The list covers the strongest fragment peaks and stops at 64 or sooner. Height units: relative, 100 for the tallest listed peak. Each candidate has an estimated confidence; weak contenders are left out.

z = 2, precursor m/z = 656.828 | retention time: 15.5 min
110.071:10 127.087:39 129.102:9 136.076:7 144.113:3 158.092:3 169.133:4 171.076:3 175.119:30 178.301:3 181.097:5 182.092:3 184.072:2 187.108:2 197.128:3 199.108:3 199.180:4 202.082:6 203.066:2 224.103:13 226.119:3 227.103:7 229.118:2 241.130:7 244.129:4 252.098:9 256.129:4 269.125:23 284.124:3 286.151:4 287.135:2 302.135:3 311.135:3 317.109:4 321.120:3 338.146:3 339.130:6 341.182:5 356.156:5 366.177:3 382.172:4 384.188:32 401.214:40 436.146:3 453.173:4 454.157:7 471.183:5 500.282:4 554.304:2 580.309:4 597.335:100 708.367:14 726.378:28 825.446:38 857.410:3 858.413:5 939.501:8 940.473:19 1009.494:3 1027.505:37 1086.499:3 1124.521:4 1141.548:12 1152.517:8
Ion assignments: 175.119 [y_1], 401.214 [y_3], 500.282 [y_4], 597.335 [y_5], 726.378 [y_6], 825.446 [y_7], 940.473 [y_8], 1027.505 [y_9], 1141.548 [y_10], 286.151 [b_2], 1009.494 [b_9], 158.092 [y_1-NH3], 287.135 [y_2-NH3], 384.188 [y_3-NH3], 580.309 [y_5-NH3], 708.367 [y_6-H2O], 1124.521 [y_10-NH3], 269.125 [b_2-NH3], 356.156 [b_3-NH3], 471.183 [b_4-NH3], 144.113 [a_1], 169.133 [internal PV-CO], 184.072 [internal NS-H2O], 197.128 [internal PV], 199.108 [internal EP-CO], 202.082 [internal NS], 203.066 [internal SD], 227.103 [internal EP], 229.118 [internal VE], 284.124 [internal SDV-H2O], 302.135 [internal SDV], 317.109 [internal NSD]
Best candidate: K[+43.0058]NSDVEPVPER
Est. probability: 0.60
Other contenders: [+43.0058]-KNSDVEPVPER (prob. 0.30)
The site of the modification is ambiguous.
Protein's organism: Scylla paramamosain; Measured neutral mass: 1311.641 Da

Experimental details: The analysed material came from Scylla paramamosain. Proteolysis: trypsin. Fragment spectra were generated by HCD and measured on Orbitrap Fusion Lumos.